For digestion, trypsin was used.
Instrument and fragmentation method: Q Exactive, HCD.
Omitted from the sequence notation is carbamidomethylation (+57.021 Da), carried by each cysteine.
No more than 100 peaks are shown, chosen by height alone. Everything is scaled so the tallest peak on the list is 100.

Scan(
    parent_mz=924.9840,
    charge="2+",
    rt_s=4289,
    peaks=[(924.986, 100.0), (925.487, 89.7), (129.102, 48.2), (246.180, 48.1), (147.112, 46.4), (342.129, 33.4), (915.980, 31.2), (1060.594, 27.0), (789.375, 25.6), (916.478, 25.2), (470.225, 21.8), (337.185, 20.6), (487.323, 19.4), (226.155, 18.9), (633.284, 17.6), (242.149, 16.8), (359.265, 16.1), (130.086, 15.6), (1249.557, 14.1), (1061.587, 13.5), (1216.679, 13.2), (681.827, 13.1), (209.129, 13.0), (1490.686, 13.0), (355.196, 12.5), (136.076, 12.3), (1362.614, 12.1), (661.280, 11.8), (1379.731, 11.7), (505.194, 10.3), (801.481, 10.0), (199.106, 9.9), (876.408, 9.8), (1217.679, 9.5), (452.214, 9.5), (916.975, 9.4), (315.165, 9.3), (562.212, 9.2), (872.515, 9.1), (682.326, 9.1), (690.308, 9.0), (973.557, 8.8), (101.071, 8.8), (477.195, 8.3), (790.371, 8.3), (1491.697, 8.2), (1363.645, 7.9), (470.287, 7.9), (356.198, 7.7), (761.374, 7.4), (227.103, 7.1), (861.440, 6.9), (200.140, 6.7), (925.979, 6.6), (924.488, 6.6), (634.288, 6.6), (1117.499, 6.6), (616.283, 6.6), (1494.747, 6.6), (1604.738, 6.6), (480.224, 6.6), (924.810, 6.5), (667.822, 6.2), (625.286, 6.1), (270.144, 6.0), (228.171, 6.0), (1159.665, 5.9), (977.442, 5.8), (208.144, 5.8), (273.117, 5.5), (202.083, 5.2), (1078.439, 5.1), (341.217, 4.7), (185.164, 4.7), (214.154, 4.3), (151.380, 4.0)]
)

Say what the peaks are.
- 147.112: y1+
- 246.180: y2+
- 359.265: y3+
- 487.323: y4+
- 801.481: y7+
- 872.515: y8+
- 973.557: y9+
- 1060.594: y10+
- 1159.665: y11+
- 1216.679: y12+
- 1379.731: y13+
- 226.155: b2+
- 355.196: b3+
- 470.225: b4+
- 633.284: b5+
- 690.308: b6+
- 789.375: b7+
- 876.408: b8+
- 977.442: b9+
- 1249.557: b12+
- 625.286: b12++
- 681.827: b13++
- 1490.686: b14+
- 129.102: y1-H2O+
- 130.086: y1-NH3+
- 228.171: y2-H2O+
- 470.287: y4-NH3+
- 208.144: b2-H2O+
- 209.129: b2-NH3+
- 337.185: b3-H2O+
- 452.214: b4-H2O+
- 480.224: b9-H2O++
- 1117.499: b11-H2O+
- 616.283: b12-H2O++
- 915.980: precursor-H2O++
- 924.986: precursor++
- 199.106: PE-CO internal
- 202.083: SN internal
- 214.154: IQ-CO internal
- 227.103: PE internal
- 242.149: IQ internal
- 273.117: ASN internal
- 315.165: SNI internal
- 341.217: QIV internal
- 342.129: PED internal
- 505.194: PEDY internal
- 562.212: PEDYG internal
- 661.280: PEDYGV internal
- 101.071: Q immonium
- 136.076: Y immonium
- 634.288: b5+ 13C
- 682.326: b13++ 13C
- 916.478: precursor-H2O++ 13C
- 916.975: precursor-H2O++ 13C2
- 925.487: precursor++ 13C
- 1217.679: y12+ 13C
- 1491.697: b14+ 13C

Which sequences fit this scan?
KPEDYGVSTASNIQIVK
Assignment confidence: 99%
Other possibilities: none found

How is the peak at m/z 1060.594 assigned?
m/z 1060.594 is assigned as y10+, that is, the last 10 residues (STASNIQIVK), charge 1+.

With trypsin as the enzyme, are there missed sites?
There are none.

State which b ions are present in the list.
b2, b3, b4, b5, b6, b7, b8, b9, b12, b13 and b14.